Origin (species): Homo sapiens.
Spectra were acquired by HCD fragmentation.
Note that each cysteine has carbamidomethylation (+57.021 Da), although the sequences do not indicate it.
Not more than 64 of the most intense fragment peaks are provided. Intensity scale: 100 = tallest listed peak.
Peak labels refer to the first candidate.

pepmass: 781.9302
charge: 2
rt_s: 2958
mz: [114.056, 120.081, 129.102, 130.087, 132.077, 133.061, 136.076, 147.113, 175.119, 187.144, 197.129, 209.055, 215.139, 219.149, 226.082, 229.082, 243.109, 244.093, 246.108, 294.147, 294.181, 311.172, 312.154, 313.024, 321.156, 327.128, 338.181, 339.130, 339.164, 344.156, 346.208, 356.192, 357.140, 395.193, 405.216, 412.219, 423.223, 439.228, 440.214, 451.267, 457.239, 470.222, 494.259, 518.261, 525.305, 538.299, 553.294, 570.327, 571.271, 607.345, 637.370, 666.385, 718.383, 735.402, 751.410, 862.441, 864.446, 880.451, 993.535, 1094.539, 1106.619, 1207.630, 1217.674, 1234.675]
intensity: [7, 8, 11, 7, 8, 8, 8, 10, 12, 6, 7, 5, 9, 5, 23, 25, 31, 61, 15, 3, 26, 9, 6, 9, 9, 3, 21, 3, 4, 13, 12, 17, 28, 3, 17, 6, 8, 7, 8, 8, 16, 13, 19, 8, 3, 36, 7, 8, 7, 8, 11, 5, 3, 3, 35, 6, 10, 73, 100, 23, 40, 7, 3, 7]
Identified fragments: 175.119 is y1; 338.181 is y2; 451.267 is y3; 538.299 is y4; 637.370 is y5; 751.410 is y6; 880.451 is y7; 993.535 is y8; 1106.619 is y9; 1234.675 is y10; 215.139 is b2; 457.239 is b4; 570.327 is b5; 321.156 is y2-NH3; 862.441 is y7-H2O; 197.129 is b2-H2O; 311.172 is b3-H2O; 312.154 is b3-NH3; 439.228 is b4-H2O; 440.214 is b4-NH3; 553.294 is b5-NH3; 666.385 is b6-NH3; 187.144 is a2; 226.082 is int EN-H2O; 243.109 is int NQ; 244.093 is int EN; 344.156 is int TNQ; 356.192 is int NQL; 136.076 is Imm-Y
Best match: LTNQLIENVSIYR, confident, 99%
Monoisotopic mass: 1561.8464 Da
Organism: Homo sapiens
Neutral mass: 1561.846 Da